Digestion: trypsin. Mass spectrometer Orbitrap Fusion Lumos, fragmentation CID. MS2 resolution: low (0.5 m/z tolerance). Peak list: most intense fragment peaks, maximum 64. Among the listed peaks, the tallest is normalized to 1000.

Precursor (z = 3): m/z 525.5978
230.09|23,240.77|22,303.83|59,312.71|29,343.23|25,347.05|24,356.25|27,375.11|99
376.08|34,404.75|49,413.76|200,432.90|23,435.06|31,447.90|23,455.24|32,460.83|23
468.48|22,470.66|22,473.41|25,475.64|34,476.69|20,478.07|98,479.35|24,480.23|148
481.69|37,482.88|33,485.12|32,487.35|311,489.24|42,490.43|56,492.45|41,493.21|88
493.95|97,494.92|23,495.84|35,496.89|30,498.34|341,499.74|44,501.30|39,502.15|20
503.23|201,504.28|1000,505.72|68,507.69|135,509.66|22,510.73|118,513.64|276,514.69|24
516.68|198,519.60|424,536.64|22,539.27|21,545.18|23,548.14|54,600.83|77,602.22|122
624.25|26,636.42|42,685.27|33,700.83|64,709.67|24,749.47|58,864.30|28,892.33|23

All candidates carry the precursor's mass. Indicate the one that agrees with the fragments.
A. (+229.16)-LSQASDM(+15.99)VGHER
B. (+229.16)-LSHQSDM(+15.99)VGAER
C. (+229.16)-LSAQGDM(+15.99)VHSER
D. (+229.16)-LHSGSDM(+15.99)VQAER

D, (+229.16)-LHSGSDM(+15.99)VQAER. Ion types: b and y; matched: 7 for A, 7 for B, 6 for C and 22 for D.

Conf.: near certain
Marked peaks:
375.11 → y3
503.23 → y4
602.22 → y5
864.30 → y7
548.14 → y10²⁺
343.23 → b1
480.23 → b2
624.25 → b4
413.76 → b6²⁺
487.35 → b7²⁺
700.83 → b11²⁺
478.07 → b7-H2O²⁺
519.60 → precursor-H2O³⁺
376.08 → y3 iso1